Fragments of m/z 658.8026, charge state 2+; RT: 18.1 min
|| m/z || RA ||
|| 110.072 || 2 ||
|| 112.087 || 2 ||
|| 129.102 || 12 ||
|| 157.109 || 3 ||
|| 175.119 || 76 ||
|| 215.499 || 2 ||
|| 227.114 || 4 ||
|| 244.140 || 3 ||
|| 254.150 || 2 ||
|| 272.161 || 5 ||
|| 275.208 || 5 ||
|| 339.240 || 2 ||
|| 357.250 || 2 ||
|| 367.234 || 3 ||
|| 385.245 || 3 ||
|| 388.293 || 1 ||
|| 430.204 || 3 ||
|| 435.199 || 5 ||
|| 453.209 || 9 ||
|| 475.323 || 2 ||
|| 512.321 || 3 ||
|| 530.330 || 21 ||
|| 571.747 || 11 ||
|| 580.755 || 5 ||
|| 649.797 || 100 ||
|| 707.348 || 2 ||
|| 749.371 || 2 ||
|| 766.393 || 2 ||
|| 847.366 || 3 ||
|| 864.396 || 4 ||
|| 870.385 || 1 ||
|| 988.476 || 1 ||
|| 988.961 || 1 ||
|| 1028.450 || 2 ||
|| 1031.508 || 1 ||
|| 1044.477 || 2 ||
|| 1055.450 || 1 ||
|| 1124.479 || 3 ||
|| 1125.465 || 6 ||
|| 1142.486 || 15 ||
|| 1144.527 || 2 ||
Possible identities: {"SRGEYRDYDR": 0.98}
PTMs: none
Chemical formula: C54H81N19O20
Calculated mass: 1315.5905 Da
Precursor error: +0.1 ppm
Intensity explained: 74%
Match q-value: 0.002
Protein match: Serrate RNA effector molecule homolog (Srrt, Q99MR6)
Residues: 51-60
Protein's organism: Mus musculus
Residues whose order the peaks leave open: S1-R2, G3-E4, Y5-R6, Y8-D9
Assigned peaks: 112.087 [R-NH3 immonium], 157.109 [y(1)-H2O], 175.119 [y(1)], 227.114 [b(2)-NH3], 244.140 [b(2)], 430.204 [b(4)], 435.199 [y(3)-H2O], 453.209 [y(3)], 571.747 [b(9)^2], 649.797 [p-H2O^2], 749.371 [b(6)], 847.366 [b(7)-NH3], 864.396 [b(7)], 1055.450 [y(8)-H2O], 1124.479 [b(9)-H2O], 1125.465 [b(9)-NH3], 1142.486 [b(9)]

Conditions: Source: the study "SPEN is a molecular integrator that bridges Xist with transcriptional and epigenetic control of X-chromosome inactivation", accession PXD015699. Sample source (organism): Mus musculus. Sample details: material: nuclear extract; extract: GFP-trap immunoprecipitate. Protein digestion was performed with trypsin. Spectra were recorded on Q Exactive HF-X using HCD fragmentation.